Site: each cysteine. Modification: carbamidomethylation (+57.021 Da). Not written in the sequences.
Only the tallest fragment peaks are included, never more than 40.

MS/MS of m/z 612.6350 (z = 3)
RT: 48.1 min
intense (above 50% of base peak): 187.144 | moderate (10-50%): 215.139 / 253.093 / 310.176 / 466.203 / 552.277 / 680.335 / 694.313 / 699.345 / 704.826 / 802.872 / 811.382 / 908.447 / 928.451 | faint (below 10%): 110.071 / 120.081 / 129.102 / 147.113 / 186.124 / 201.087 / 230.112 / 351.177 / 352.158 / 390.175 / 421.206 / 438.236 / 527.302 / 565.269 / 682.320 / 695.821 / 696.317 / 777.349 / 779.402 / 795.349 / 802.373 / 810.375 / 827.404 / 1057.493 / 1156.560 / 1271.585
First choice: TINVHDVETQFNQYK (confidence 0.99)
Chemical formula: C81H122N22O27
Calculated monoisotopic mass: 1834.8850 Da
Share of listed intensity explained: 90%
Bond coverage: 12 of 14
Precursor neutral mass: 1834.883 Da
Order taken from the database: T1-I2, N3-V4
Peaks accounted for: y1 147.113, y2 310.176, y3 438.236, y4 552.277, y5 699.345, y6 827.404, y7 928.451, y8 1057.493, y9 1156.560, y10 1271.585, y11^2 704.826, y13^2 811.382, b2 215.139, b6 680.335, b7 779.402, b8 908.447, y1-18 129.102, y3-17 421.206, y5-17 682.320, y6-17 810.375, y11-18^2 695.821, y11-17^2 696.317, y13-18^2 802.373, y13-17^2 802.872, a2 187.144, internal TQ 230.112, internal HD 253.093, internal NVH 351.177, internal VHD 352.158, internal QFN 390.175, internal NVHD 466.203, imm(H) 110.071, imm(F) 120.081

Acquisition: This sample is of Homo sapiens origin. How were the ions fragmented? By HCD.